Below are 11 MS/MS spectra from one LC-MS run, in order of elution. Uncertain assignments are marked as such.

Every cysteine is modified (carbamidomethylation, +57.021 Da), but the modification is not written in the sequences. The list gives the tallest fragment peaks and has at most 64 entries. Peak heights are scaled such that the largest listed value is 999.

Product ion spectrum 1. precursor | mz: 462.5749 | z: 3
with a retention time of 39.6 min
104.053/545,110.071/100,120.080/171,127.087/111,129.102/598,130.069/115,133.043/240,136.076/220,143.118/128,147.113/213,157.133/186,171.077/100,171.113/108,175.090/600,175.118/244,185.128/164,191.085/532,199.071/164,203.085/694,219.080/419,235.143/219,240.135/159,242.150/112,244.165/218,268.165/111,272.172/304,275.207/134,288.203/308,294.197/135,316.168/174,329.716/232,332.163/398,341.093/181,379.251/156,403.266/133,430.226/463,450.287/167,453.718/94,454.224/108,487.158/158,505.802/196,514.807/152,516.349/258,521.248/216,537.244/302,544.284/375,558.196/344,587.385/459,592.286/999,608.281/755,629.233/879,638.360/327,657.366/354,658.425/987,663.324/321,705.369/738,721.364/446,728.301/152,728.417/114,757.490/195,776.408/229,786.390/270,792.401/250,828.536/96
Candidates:
1. QSCE(-h2o)AAVAAIQKK: uncertain
2. QS(-h2o)CEAAVAAIQKK: uncertain
Same sequence; the site is what is uncertain.
Peaks accounted for, taking the likeliest candidate:
  658.425 y6
  629.233 b6
  129.102 y1-H2O
  587.385 y5
  558.196 b5
  516.349 y4
  133.043 imm(C(cam))
  329.716 y6++
  147.113 y1
  505.802 y10++
  757.490 y7
  450.287 y9++
  199.071 b2-NH3
  487.158 b4
  379.251 y7++
  728.301 b7
  294.197 y5++
  275.207 y2
  403.266 y3
  242.150 AAV internal
  828.536 y8

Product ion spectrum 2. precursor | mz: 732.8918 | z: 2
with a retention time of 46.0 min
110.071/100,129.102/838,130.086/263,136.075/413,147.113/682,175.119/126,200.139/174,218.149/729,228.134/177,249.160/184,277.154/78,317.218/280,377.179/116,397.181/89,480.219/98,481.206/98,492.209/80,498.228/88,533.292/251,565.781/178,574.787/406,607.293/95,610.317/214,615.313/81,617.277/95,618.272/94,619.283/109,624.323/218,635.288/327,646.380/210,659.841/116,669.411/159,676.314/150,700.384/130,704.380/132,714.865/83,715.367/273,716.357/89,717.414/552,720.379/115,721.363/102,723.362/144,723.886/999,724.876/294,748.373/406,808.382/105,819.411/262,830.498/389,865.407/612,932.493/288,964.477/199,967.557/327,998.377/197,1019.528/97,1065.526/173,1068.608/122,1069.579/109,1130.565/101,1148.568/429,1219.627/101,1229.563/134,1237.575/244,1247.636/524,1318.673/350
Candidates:
1. KN(-nh3)GNTHLALSEVAK: outside chance
2. KNGN(-nh3)THLALSEVAK: outside chance
Same sequence; the site is what is uncertain.
Peaks accounted for, taking the likeliest candidate:
  723.886 precursor-H2O++
  129.102 y1-H2O
  218.149 y2
  147.113 y1
  717.414 y7
  1247.636 b12
  1148.568 b11
  574.787 b11++
  748.373 b7
  830.498 y8
  1318.673 b13
  635.288 b6
  967.557 y9
  932.493 b9
  317.218 y3
  130.086 y1-NH3
  819.411 b8
  533.292 y5
  624.323 b12++
  646.380 y6
  565.781 b11-H2O++
  200.139 y2-H2O
  700.384 y7-NH3
  1068.608 y10
  659.841 b13++
  720.379 a7
  1130.565 b11-H2O
  110.071 imm(H)
  480.219 b5-H2O
  481.206 b5-NH3
  1019.528 b10
  617.277 b6-H2O
  607.293 a6
  397.181 b4
  498.228 b5
  615.313 b12-H2O++

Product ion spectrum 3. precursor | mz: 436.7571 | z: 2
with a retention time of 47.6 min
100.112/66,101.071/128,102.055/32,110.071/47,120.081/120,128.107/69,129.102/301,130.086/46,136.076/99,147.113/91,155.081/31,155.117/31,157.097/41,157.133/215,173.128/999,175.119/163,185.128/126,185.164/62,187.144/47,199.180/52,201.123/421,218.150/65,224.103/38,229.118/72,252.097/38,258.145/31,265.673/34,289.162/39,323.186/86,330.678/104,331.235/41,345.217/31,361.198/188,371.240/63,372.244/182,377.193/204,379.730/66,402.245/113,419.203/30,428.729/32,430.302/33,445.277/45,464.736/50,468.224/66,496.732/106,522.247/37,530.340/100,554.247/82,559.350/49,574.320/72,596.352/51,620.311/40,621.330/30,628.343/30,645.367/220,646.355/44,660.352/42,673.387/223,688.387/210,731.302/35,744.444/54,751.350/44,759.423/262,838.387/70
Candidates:
1. LAEEVLAK: secure
Modified residues: none; Calculated mass: 871.5015 Da; Mass error: -2.1 ppm; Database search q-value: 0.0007; Termini: one end was not made by the enzyme; Stretches of unproven order: none
Peaks accounted for:
  201.123 y2-NH3
  129.102 y1-H2O
  759.423 y7
  157.133 a2
  688.387 y6
  185.128 b2
  147.113 y1
  218.150 y2
  130.086 y1-NH3
  331.235 y3
  430.302 y4
  102.055 imm(E)

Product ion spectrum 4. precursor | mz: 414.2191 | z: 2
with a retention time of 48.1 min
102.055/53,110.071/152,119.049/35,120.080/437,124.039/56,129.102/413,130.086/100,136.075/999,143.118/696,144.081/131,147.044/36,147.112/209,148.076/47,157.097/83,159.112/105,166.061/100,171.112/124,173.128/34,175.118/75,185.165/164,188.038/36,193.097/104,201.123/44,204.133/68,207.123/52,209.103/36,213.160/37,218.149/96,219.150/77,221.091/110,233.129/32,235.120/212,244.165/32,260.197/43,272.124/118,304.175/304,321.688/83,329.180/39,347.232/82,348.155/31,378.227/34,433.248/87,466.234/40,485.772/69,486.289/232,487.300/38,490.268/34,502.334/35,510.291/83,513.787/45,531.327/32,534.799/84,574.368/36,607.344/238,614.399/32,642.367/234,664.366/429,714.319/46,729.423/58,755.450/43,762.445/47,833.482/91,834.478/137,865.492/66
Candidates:
1. YGPYSLK: secure
Modified residues: none; Calculated mass: 826.4225 Da; Mass error: +1.4 ppm; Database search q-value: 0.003; Stretches of unproven order: none
Peaks accounted for:
  136.075 imm(Y)
  664.366 y6
  129.102 y1-H2O
  304.175 y5++
  607.344 y5
  147.112 y1
  221.091 b2
  193.097 a2
  130.086 y1-NH3
  510.291 y4
  347.232 y3
  260.197 y2
  348.155 PYS internal

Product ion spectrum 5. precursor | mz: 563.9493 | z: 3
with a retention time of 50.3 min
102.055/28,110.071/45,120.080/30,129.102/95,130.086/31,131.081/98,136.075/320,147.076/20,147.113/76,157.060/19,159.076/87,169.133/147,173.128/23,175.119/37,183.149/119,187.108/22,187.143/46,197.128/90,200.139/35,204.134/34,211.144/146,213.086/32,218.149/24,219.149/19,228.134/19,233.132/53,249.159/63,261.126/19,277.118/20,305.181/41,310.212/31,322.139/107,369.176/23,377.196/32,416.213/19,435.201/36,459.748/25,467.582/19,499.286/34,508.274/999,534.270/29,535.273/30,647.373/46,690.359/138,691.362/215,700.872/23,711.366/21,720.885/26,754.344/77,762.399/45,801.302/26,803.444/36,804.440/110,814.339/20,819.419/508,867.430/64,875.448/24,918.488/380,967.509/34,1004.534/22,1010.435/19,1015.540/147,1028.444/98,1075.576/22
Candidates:
1. SSDPDIATVDTN(deam)GKIR: outside chance
2. MGARYILFMAWMAK selected as M+1: outside chance
More than one sequence is compatible with the scan.
Peaks accounted for, taking the likeliest candidate:
  175.119 y1
  200.139 y3-NH3++
  700.872 y13++
  1075.576 y10
  1004.534 y9
  147.076 a2
  157.060 b2-H2O
  467.582 y13+++

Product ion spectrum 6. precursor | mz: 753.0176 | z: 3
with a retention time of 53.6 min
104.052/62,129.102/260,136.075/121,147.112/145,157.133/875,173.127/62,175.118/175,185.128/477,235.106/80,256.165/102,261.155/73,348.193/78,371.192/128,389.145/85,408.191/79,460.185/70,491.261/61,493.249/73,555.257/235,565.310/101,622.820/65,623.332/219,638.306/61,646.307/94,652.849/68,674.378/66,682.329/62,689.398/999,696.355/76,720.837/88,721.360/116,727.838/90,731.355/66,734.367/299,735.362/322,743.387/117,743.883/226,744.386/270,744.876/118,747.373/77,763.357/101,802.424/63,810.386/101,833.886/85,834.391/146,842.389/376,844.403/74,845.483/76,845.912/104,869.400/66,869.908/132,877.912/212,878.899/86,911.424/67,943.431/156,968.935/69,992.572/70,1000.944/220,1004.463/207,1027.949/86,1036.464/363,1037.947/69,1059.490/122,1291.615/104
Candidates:
1. AIADMAGTAYGKDNQQDIAM(ox)R selected as M+1: probable
Modified residues: oxidation on M20; Calculated mass: 2255.0311 Da; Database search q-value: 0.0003; Stretches of unproven order: A1-I2, G7-T8, G11-M20
Peaks accounted for:
  157.133 a2
  185.128 b2
  842.389 y15++
  1036.464 y19++
  555.257 b6-H2O
  1000.944 y18++
  877.912 y16++
  1004.463 y19-CH4SO++
  175.118 y1
  943.431 y17++
  834.391 y15-NH3++ isotope
  869.908 y16-NH3++ isotope
  371.192 b4
  136.075 imm(Y)
  845.912 y16-CH4SO++
  1291.615 y11
  256.165 b3
  763.357 y13++
  646.307 y11++
  727.838 y12++
  1027.949 y19-NH3++
  833.886 y15-NH3++
  235.106 AY internal
  731.355 y6-H2O
  869.400 y16-NH3++
  104.052 imm(M)

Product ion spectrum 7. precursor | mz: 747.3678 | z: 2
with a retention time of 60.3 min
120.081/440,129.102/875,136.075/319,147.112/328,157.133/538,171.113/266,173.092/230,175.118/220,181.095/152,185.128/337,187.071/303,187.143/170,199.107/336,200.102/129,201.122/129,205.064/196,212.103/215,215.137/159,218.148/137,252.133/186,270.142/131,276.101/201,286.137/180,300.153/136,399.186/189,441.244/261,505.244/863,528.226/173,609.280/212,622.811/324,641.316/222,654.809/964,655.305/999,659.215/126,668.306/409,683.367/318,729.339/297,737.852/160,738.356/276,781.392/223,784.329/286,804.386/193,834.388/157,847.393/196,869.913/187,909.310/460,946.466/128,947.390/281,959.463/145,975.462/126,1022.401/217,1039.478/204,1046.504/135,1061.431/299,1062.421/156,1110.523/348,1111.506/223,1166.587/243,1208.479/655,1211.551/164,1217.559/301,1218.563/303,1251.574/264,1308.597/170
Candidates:
1. LAPTAEELYPNM(ox)K selected as M+1: probable
Modified residues: oxidation on M12; Calculated mass: 1491.7279 Da; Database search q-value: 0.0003; Stretches of unproven order: L1-A2, P10-M12
Peaks accounted for:
  655.305 y11++ isotope
  654.809 y11++
  129.102 y1-H2O
  505.244 y4
  157.133 a2
  668.306 y5
  1110.523 y9
  185.128 b2
  147.112 y1
  622.811 y11-CH4SO++
  136.075 imm(Y)
  738.356 precursor-NH3++
  441.244 y4-CH4SO
  781.392 y6
  641.316 PTAEEL internal
  1039.478 y8
  399.186 PTAE internal
  252.133 APT-H2O internal
  528.226 PTAEE internal
  1308.597 y11
  1211.551 y10
  737.852 precursor-H2O++
  270.142 APT internal

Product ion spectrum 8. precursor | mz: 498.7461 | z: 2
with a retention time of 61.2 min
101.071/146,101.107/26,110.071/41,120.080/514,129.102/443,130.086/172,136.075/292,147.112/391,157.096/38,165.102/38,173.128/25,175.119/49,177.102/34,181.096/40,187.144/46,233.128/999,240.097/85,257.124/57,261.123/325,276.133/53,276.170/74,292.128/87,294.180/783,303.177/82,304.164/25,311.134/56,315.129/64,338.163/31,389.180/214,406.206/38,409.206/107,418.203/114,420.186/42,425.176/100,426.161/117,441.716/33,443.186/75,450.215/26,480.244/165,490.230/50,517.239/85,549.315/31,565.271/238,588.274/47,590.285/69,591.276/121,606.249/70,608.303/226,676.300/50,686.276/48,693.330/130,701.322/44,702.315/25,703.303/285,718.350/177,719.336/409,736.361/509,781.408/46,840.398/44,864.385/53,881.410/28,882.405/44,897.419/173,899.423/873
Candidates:
1. PYQQADFK: secure
Modified residues: none; Calculated mass: 995.4712 Da; Mass error: +6.4 ppm; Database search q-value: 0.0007; Termini: one end was not made by the enzyme; Stretches of unproven order: none
Peaks accounted for:
  233.128 a2
  899.423 y7
  294.180 y2
  120.080 imm(F)
  736.361 y6
  129.102 y1-H2O
  719.336 y6-NH3
  147.112 y1
  261.123 b2
  136.075 imm(Y)
  703.303 b6
  608.303 y5
  389.180 b3
  718.350 y6-H2O
  130.086 y1-NH3
  480.244 y4
  101.071 imm(Q)
  591.276 y5-NH3
  409.206 y3
  292.128 YQ internal
  517.239 b4
  443.186 QQAD internal
  276.170 y2-H2O
  315.129 QAD internal
  257.124 QQ internal
  490.230 precursor-NH3++
  686.276 b6-NH3
  588.274 b5
  420.186 YQQ internal
  881.410 y7-H2O
  101.107 imm(K)
  450.215 y7++

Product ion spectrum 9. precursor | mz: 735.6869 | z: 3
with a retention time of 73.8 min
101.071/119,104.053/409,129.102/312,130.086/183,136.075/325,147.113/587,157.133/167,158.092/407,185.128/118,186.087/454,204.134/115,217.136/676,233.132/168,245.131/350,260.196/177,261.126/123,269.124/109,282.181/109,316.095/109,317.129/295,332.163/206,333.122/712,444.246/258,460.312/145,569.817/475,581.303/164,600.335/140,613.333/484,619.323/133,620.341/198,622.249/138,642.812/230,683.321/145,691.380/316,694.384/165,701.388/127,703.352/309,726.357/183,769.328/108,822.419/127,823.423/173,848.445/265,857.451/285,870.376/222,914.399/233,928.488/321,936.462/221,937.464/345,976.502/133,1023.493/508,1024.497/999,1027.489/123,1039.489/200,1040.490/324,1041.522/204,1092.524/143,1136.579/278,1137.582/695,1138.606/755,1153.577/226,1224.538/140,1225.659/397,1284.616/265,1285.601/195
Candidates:
1. TSEKDLAYMTGM(ox)QIGQMVGK selected as M+1: outside chance
2. TSEKDLAYM(ox)TGMQIGQMVGK selected as M+1: outside chance
Same sequence; the site is what is uncertain.
Peaks accounted for, taking the likeliest candidate:
  147.113 y1
  104.053 imm(M)
  136.075 imm(Y)
  1040.490 b9 isotope
  129.102 y1-H2O
  1039.489 b9
  130.086 y1-NH3
  619.323 y6
  101.071 imm(Q)
  204.134 y2

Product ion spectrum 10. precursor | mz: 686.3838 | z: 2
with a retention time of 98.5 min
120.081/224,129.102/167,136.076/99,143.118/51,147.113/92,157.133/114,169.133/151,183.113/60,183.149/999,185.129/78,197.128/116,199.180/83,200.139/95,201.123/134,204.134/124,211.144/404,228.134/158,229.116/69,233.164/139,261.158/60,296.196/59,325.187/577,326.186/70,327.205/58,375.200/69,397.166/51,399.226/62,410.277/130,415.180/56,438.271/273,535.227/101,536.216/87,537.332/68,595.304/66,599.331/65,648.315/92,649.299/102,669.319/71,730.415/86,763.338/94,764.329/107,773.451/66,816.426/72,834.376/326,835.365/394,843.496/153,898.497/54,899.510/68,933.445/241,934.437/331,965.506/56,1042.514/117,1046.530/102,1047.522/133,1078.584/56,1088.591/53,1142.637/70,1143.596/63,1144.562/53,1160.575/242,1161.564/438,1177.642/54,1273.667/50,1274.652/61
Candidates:
1. EVDAIIDAIGNLK selected as M+1: favoured
Peaks accounted for:
  129.102 y1-H2O
  843.496 y8
  201.123 a2
  147.113 y1
  730.415 y7
  1142.637 y11
  229.116 b2
  415.180 b4
  397.166 b4-H2O

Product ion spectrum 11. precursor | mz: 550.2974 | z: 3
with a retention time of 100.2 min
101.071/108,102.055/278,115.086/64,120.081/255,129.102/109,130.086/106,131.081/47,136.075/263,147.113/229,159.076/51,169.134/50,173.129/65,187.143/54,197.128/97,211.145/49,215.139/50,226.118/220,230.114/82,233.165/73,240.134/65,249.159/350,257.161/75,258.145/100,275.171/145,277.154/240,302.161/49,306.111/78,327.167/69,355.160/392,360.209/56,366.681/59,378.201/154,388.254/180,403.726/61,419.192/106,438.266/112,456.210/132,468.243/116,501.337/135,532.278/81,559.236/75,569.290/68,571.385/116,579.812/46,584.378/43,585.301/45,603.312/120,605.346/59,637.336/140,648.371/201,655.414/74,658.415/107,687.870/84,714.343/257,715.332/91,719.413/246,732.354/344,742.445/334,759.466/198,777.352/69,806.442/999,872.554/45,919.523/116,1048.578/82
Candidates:
1. TN(deam)GGEVFALTSPLITK: probable
Modified residues: deamidation on N2; Calculated mass: 1647.8720 Da; Mass error: -1.0 ppm; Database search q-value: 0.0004; Stretches of unproven order: T1-V6, F7-A8, P12-T15
Peaks accounted for:
  742.445 y7-NH3
  102.055 imm(E)
  120.081 imm(F)
  147.113 y1
  759.466 y7
  571.385 y5
  129.102 y1-H2O
  658.415 y6
  130.086 y1-NH3
  559.236 b6
  777.352 b8
  872.554 y8

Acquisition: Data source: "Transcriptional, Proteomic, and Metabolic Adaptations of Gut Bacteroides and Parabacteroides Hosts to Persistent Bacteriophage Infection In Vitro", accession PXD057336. Pellets and lyophilized supernatants were lysed in SDS/TEAB, reduced with DTT, alkylated with IAA and trypsin-digested on S-Trap columns. 1D nanoLC-MS/MS ran on a 75 cm C18 column with a 140 min gradient on an Orbitrap Exploris 480, top-15 DDA. Digestion of the proteins employed trypsin. Spectra were acquired by HCD fragmentation; the instrument was Orbitrap Exploris 480.